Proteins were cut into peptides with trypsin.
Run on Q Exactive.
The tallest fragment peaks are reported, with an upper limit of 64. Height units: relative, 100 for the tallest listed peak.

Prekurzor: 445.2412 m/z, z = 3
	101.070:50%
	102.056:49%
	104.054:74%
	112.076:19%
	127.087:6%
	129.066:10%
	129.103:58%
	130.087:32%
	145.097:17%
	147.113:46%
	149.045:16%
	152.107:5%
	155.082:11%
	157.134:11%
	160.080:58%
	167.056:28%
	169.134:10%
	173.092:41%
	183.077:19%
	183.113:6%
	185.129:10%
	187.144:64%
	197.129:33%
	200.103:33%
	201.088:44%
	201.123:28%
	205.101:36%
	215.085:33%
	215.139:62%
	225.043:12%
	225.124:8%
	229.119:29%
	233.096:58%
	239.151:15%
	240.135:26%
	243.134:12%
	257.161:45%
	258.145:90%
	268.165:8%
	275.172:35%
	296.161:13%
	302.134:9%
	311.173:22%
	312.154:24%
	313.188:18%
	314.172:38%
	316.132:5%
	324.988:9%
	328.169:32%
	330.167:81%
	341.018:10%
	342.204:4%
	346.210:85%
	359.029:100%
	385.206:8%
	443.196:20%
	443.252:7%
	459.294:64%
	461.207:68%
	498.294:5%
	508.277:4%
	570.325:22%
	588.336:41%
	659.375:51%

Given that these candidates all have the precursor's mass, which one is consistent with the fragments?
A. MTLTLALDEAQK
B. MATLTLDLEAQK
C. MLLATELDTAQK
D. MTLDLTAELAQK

Candidate D, MTLDLTAELAQK. Ion matches (b and y): 4 for A, 4 for B, 3 for C and 8 for D.

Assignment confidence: 99%
Assignments:
101.070	immonium Q
102.056	immonium E
104.054	immonium M
129.103	y1-H2O+
130.087	y1-NH3+
147.113	y1+
205.101	a2+
215.085	b2-H2O+
233.096	b2+
257.161	y2-H2O+
258.145	y2-NH3+
275.172	y2+
296.161	internal AEL-H2O
302.134	internal TAE
312.154	internal TLD-H2O
313.188	internal LAQ
314.172	internal AEL
328.169	b3-H2O+
330.167	internal TLD
342.204	internal LDL
346.210	y3+
385.206	internal AELA
443.196	b4-H2O+
443.252	internal TLDL
459.294	y4+
461.207	b4+
570.325	y5-H2O+
588.336	y5+
659.375	y6+